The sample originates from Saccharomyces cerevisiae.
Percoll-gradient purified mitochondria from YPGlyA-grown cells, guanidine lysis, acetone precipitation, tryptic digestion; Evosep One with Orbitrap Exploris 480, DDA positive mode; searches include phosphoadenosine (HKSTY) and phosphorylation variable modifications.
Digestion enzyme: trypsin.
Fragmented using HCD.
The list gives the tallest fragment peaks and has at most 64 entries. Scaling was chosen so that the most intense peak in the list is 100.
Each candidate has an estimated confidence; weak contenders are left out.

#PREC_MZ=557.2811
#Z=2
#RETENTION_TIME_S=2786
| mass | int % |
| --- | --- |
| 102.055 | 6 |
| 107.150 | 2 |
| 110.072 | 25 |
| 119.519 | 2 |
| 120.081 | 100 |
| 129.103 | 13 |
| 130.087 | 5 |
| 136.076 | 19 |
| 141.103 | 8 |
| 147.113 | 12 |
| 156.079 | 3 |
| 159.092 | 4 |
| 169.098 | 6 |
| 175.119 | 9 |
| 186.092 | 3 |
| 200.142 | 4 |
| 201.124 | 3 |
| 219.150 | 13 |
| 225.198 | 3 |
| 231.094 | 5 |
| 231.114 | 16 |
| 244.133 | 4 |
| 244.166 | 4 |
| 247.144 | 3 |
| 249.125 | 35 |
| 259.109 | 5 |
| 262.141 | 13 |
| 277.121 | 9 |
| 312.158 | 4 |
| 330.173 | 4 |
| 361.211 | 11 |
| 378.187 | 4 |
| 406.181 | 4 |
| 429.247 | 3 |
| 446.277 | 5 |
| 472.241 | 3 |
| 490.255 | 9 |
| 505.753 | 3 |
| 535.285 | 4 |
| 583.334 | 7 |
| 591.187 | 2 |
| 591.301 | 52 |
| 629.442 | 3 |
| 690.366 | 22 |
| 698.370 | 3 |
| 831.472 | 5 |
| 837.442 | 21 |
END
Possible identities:
1. EFFVTEVDK, almost certain, 99%
Elemental formula: C52H76N10O17 | Calculated mass: 1112.5390 Da | Backbone bonds with an ion: 7 of 8 | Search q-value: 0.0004 | Observed mass: 1112.548 Da | Order taken from the database: E1-F2
Fragment assignments:
y1 +K: 147.11
y2 +D: 262.14
y3 +V: 361.21
y4 +E: 490.26
y5 +T: 591.30
y6 +V: 690.37
y7 +F: 837.44
b2 +EF: 277.12
y1-H2O: 129.10
y1-NH3: 130.09
y2-H2O: 244.13
y4-H2O: 472.24
b2-H2O: 259.11
b3-H2O: 406.18
a1: 102.06
a2: 249.13
VT internal: 201.12
FV-CO internal: 219.15
FV internal: 247.14
Imm-F: 120.08